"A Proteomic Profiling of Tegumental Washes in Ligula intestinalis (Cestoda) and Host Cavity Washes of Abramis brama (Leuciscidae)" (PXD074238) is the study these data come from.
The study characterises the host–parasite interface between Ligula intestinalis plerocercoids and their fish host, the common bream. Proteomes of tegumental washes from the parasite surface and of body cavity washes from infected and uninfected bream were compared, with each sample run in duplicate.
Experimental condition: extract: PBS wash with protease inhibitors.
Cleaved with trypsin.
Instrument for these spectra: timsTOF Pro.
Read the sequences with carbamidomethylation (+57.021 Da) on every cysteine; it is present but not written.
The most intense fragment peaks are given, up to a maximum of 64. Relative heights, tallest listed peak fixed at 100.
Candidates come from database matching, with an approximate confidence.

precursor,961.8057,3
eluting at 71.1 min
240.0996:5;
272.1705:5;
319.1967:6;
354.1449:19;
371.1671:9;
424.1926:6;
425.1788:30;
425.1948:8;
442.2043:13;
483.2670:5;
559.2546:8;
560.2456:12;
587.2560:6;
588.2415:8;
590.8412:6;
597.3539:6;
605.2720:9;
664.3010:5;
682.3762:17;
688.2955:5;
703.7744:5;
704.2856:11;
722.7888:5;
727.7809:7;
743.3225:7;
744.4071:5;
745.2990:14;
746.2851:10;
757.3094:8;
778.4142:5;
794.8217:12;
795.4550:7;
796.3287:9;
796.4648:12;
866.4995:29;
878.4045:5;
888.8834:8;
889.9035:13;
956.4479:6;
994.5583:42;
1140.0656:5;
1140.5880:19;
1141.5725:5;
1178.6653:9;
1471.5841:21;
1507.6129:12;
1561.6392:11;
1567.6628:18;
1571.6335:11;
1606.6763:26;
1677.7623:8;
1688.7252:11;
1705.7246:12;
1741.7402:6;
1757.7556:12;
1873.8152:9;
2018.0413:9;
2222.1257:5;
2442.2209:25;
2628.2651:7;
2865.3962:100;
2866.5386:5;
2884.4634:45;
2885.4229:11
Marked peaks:
| m/z | ion |
|---|---|
| 319.1967 | y3 |
| 682.3762 | y6 |
| 795.4550 | y7 |
| 866.4995 | y8 |
| 994.5583 | y9 |
| 1178.6653 | y11 |
| 2018.0413 | y19 |
| 2222.1257 | y21 |
| 1140.0656 | y22++ |
| 2442.2209 | y23 |
| 371.1671 | b3 |
| 442.2043 | b4 |
| 605.2720 | b5 |
| 1507.6129 | b14 |
| 1606.6763 | b15 |
| 1705.7246 | b16 |
| 240.0996 | b2-NH3 |
| 354.1449 | b3-NH3 |
| 424.1926 | b4-H2O |
| 425.1788 | b4-NH3 |
| 587.2560 | b5-H2O |
| 588.2415 | b5-NH3 |
| 1688.7252 | b16-NH3 |
Leading candidate: QQNAYGGFSSTQDTVVALQALSLYATK, carrying a sodium ion in place of a proton (+21.982 Da) at an undetermined site (fairly high)
Observed mass: 2882.395 Da